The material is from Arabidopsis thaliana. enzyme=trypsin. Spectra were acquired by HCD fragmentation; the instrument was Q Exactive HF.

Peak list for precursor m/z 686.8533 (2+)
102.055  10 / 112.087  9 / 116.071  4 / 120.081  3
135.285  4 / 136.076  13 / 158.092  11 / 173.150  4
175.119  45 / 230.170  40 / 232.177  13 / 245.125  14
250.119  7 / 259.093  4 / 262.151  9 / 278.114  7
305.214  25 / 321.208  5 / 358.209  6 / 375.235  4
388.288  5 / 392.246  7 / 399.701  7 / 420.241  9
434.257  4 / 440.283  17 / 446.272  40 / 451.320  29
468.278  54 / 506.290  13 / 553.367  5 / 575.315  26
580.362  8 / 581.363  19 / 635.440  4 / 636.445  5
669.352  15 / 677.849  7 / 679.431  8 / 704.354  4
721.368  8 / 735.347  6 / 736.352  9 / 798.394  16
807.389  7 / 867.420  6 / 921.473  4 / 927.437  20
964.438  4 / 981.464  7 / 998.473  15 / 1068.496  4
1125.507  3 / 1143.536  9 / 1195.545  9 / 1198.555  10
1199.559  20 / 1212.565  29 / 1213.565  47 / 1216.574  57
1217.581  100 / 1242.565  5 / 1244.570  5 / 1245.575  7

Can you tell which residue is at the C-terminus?
Arginine, written R.

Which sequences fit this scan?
{"[TMTpro]-SNYEEALSR": 0.99}

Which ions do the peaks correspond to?
102.055 [imm. E], 112.087 [imm. R-NH3], 136.076 [imm. Y], 158.092 [y1-NH3], 175.119 [y1], 245.125 [y2-NH3], 262.151 [y2], 305.214 [intact tag], 358.209 [y3-NH3], 375.235 [y3], 392.246 [b1], 446.272 [y4], 506.290 [b2], 575.315 [y5], 669.352 [b3], 677.849 [parent-H2O²⁺], 704.354 [y6], 798.394 [b4], 867.420 [y7], 927.437 [b5], 964.438 [y8-NH3], 981.464 [y8], 998.473 [b6]

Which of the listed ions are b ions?
b1, b2, b3, b4, b5 and b6.

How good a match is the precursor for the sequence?
Using the theoretical m/z of 686.8550, one obtains an error of -2.5 ppm.

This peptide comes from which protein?
Peroxisomal fatty acid beta-oxidation multifunctional protein MFP2 (MFP2, Q9ZPI5), residues 41 to 49 (other genes whose proteins hold it: 3).